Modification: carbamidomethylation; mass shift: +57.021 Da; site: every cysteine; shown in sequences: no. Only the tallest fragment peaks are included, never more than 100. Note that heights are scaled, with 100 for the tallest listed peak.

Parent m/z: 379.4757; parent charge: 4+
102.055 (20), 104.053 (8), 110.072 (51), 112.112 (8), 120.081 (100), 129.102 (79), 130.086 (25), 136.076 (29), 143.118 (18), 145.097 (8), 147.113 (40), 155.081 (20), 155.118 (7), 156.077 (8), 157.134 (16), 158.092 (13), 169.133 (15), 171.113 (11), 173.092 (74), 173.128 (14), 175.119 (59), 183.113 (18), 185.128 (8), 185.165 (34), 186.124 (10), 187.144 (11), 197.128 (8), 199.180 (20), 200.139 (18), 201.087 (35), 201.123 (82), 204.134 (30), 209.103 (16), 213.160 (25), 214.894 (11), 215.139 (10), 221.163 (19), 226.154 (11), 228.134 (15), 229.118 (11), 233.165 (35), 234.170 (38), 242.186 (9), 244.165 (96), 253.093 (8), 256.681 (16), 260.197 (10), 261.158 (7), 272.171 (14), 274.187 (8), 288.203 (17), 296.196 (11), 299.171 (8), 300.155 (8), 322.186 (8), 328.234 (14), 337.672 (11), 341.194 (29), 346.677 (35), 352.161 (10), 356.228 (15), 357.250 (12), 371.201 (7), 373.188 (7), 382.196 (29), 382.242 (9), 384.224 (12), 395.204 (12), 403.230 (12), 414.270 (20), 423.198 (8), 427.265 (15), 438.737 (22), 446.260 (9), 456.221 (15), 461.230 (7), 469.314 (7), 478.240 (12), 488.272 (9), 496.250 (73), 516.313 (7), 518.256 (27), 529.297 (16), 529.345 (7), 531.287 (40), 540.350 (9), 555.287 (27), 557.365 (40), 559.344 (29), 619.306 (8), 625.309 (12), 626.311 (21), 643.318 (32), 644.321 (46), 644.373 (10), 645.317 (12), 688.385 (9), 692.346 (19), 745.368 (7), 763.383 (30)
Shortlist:
1) IKNIAVIAHVDHGK (prob. 99%)
Mods: none; Molecular formula: C68H115N21O18; Monoisotopic mass: 1513.8729 Da; Share of listed intensity explained: 28%; Cleavages seen: 12 of 13; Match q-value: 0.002; Order taken from the database: I1-K2
Peak assignments: 110.07 = H immonium; 129.10 = y1-H2O+; 130.09 = y1-NH3+; 147.11 = y1+; 186.12 = y2-H2O+; 204.13 = y2+; 226.15 = b4-H2O++; 242.19 = b2+; 299.17 = internal NIA; 322.19 = internal IAH; 328.23 = a3+; 337.67 = y6-H2O++; 341.19 = y3+; 346.68 = y6++; 352.16 = internal HVD; 356.23 = b3+; 373.19 = y7-H2O++; 382.20 = y7++; 423.20 = internal AHVD; 427.27 = internal KNIA; 438.74 = y8++; 456.22 = y4+; 469.31 = b4+; 488.27 = y9++; 540.35 = b5+; 555.29 = y5+; 692.35 = y6+; 745.37 = y7-H2O+; 763.38 = y7+

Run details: Conditions of this sample: organism: microbial mat metagenome (Epsilon- and Gammaproteobacteria); material: filamentous microbial biofilm; setting: shallow-water marine gas vent, about 3 m depth; extract: total protein, Laemmli buffer and urea, in-gel trypsin digest; method: label-free nanoLC-MS/MS, C18, Q Exactive HF, data-dependent acquisition. Digestion enzyme: trypsin.